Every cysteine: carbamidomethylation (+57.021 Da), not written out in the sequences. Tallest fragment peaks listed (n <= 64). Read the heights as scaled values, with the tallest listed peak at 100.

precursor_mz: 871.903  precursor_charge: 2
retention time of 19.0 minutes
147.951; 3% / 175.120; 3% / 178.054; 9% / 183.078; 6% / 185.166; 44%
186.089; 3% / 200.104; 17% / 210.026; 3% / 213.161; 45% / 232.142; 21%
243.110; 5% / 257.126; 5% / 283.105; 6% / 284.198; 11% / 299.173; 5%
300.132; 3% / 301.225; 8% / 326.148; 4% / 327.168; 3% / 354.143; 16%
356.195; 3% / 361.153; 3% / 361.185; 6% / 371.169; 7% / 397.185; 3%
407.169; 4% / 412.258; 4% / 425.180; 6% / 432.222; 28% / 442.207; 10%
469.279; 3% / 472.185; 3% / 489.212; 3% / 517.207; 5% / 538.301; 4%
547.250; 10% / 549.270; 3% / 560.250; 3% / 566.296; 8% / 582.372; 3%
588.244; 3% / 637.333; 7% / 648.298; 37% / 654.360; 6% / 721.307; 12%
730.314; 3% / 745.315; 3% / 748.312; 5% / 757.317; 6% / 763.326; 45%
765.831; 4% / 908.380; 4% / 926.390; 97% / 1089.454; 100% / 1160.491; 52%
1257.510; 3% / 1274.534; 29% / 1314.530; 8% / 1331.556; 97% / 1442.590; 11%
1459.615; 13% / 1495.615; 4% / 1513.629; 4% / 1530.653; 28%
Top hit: LVAQGNAYYDTDAEGR
Assignment confidence: 0.99
Could also be: none close
Source protein: Glutamate--tRNA ligase (gltX, Q1PYI5)
Residues: 108-123
Organism: Kuenenia stuttgartiensis
Neutral mass: 1741.791 Da
Peptide ends: one end was not made by the enzyme
Order not fixed by the main ion series: L1-V2
Marked peaks: y9 (1089.454), y12 (1331.556), y8 (926.390), y10 (1160.491), b2 (213.161), y7 (763.326), a2 (185.166), y6 (648.298), y11 (1274.534), y4 (432.222), y14 (1530.653), y2 (232.142), internal AQ (200.104), y13 (1459.615), y13-H2O(2+) (721.307), b3 (284.198), y13-NH3 (1442.590), y5 (547.250), y12-NH3 (1314.530), b6-NH3 (566.296), internal AQGN (371.169), b7-NH3 (637.333), y14-NH3(2+) (757.317), y3 (361.185), b7 (654.360), internal VAQ (299.173), internal AQG (257.126), internal GNA (243.110), b4 (412.258), y14(2+) (765.831), y8-H2O (908.380), y14-NH3 (1513.629), internal QGN (300.132), y11-NH3 (1257.510), y13(2+) (730.314), y1 (175.120), internal QG (186.089), b5 (469.279), y7-H2O (745.315), internal VAQG (356.195)

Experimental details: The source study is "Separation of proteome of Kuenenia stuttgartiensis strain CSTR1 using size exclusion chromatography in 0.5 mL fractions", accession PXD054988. Species of origin: Candidatus Kuenenia stuttgartensis. The sample: run type: fraction series; strain: CSTR1; material: cell extract; extract: size exclusion fraction F17 (0.5 mL); fraction: F17. Enzyme: trypsin. Acquired on Orbitrap Fusion with HCD.